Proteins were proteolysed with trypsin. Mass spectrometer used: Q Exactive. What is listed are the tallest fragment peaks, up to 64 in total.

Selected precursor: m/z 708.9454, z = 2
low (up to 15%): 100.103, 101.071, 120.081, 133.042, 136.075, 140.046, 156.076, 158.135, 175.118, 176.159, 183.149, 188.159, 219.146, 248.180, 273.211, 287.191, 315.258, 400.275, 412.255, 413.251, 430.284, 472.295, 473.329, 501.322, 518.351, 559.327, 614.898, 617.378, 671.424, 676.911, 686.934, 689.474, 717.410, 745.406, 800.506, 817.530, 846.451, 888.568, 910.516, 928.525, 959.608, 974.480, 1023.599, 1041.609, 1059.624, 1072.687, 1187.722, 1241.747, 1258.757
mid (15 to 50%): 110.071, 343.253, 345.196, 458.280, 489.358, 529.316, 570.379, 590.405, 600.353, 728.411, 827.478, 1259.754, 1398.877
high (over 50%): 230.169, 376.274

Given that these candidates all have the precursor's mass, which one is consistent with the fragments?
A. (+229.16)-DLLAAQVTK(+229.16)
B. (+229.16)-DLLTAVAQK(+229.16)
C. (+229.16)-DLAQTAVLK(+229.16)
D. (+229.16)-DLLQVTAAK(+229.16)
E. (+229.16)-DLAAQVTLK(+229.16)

Answer: E
b and y ions matched in the spectrum: 6 for A, 6 for B, 10 for C, 7 for D and 16 for E.

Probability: 0.99
Assignments:
230.17 intact tag
376.27 y1
345.20 b1
728.41 b5
529.32 b3
590.41 y3
458.28 b2
600.35 b4
827.48 b6
489.36 y2
959.61 y7
689.47 y4
888.57 y6
928.53 b7
1072.69 y8
817.53 y5
430.28 a2
910.52 b7-H2O
501.32 a3
1041.61 b8
101.07 imm Q
1023.60 b8-H2O
800.51 y5-NH3